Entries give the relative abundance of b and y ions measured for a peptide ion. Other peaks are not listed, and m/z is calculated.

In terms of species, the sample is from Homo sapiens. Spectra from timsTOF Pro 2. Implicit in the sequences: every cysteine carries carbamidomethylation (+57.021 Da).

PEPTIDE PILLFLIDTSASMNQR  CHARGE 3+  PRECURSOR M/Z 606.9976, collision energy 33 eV
324.228;100.0[b_3]  417.220;90.4[y_3]
548.261;40.4[y_4]  584.381;98.1[b_5]
635.293;51.9[y_5]  697.465;69.2[b_6]
706.330;82.7[y_6]  793.362;19.2[y_7]
1009.437;19.2[y_9]  1122.521;19.2[y_10]

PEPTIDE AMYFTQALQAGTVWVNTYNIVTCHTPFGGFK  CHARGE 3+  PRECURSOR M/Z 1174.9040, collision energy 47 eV
366.148;30.3[b_3]  513.217;33.3[b_4]
614.264;100.0[b_5]  625.803;75.8[y_11 2+]
742.323;34.8[b_6]  813.360;34.8[b_7]
926.444;18.2[b_8]  1054.503;15.1[b_9]
1071.017;37.9[y_18 2+]  1120.552;45.5[y_19 2+]
1125.540;51.5[b_10]  1171.075;15.1[y_20 2+]
1199.586;60.6[y_21 2+]  1235.105;66.7[y_22 2+]
1250.599;31.8[y_11]  1299.134;33.3[y_23 2+]
1355.676;59.1[y_24 2+]  1391.194;39.4[y_25 2+]
1505.748;63.6[y_27 2+]  1579.282;83.3[y_28 2+]

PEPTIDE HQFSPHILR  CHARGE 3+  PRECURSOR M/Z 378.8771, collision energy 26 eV
288.203;100.0[y_2]  401.287;75.9[y_3]
538.346;17.2[y_4]  597.278;41.4[b_5]
635.399;50.0[y_5]

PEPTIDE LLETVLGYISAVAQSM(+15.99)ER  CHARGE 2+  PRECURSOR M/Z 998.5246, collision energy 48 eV
227.175;63.5[b_2]  538.229;100.0[y_4]
556.334;93.3[b_5]  666.288;32.4[y_5]
737.325;13.5[y_6]  836.393;16.2[y_7]
994.462;60.8[y_9]  1107.546;39.2[y_10]
1327.631;13.5[y_12]  1440.715;35.1[y_13]

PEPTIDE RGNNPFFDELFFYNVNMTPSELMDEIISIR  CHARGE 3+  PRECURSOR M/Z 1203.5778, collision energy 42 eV
375.235;27.7[y_3]  488.319;32.5[y_4]
752.390;12.0[y_13 2+]  881.405;26.5[b_14 2+]
930.939;55.4[b_15 2+]  1053.481;25.3[b_17 2+]
1063.019;54.2[y_18 2+]  1077.475;31.3[b_9]
1089.597;30.1[y_9]  1104.004;100.0[b_18 2+]
1190.559;14.5[b_10]  1337.627;12.0[b_11]
1402.725;12.0[y_12]  1503.772;54.2[y_13]
1504.665;25.3[b_25 2+]

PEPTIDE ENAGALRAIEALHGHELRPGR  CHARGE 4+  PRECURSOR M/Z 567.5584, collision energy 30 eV
299.693;43.4[y_5 2+]  364.214;23.8[y_6 2+]
432.744;44.3[y_7 2+]  461.254;100.0[y_8 2+]
529.784;57.4[y_9 2+]  586.326;21.3[y_10 2+]
598.378;34.4[y_5]  621.844;67.2[y_11 2+]
673.862;20.5[b_13 2+]  686.366;61.5[y_12 2+]
727.421;45.1[y_6]  778.426;9.8[y_14 2+]
921.501;9.0[y_8]

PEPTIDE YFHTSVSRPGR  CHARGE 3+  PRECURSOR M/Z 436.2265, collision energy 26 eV
311.139;11.0[b_2]  329.193;38.0[y_3]
336.201;66.0[y_6 2+]  379.717;88.0[y_7 2+]
430.241;87.0[y_8 2+]  448.198;38.0[b_3]
485.294;24.0[y_4]  489.743;63.0[b_8 2+]
498.770;100.0[y_9 2+]  572.305;85.0[y_10 2+]
572.326;11.0[y_5]  671.395;24.0[y_6]
758.427;10.0[y_7]  859.474;38.0[y_8]

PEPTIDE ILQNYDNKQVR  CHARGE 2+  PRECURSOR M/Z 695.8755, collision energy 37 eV
227.175;54.8[b_2]  274.187;61.9[y_2]
355.234;54.8[b_3]  402.246;100.0[y_3]
632.340;23.8[b_5]  644.384;97.6[y_5]
759.411;71.4[y_6]  922.474;28.6[y_7]
1036.517;50.0[y_8]  1164.576;85.7[y_9]
1277.660;59.5[y_10]

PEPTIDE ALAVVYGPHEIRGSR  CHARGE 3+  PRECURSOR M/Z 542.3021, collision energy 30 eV
256.166;30.8[b_3]  319.172;22.5[y_3]
355.234;24.2[b_4]  476.260;58.3[y_8 2+]
504.770;43.3[y_9 2+]  586.302;100.0[y_10 2+]
635.836;65.8[y_11 2+]  685.370;71.7[y_12 2+]
720.889;91.7[y_13 2+]  771.440;20.0[b_8]
951.512;34.2[y_8]  1037.542;8.3[b_10]

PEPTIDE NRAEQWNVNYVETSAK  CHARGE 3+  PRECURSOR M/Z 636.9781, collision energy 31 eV
305.182;96.2[y_3]  342.188;62.5[b_3]
393.188;62.5[b_6 2+]  406.230;65.0[y_4]
450.210;61.2[b_7 2+]  471.231;58.7[b_4]
499.744;52.5[b_8 2+]  535.272;72.5[y_5]
599.290;73.7[b_5]  634.341;91.3[y_6]
638.297;46.2[b_10 2+]  785.369;57.5[b_6]
797.404;55.0[y_7]  899.412;50.0[b_7]
911.447;100.0[y_8]  998.480;53.8[b_8]
1010.515;85.0[y_9]  1112.523;31.2[b_9]
1124.558;28.8[y_10]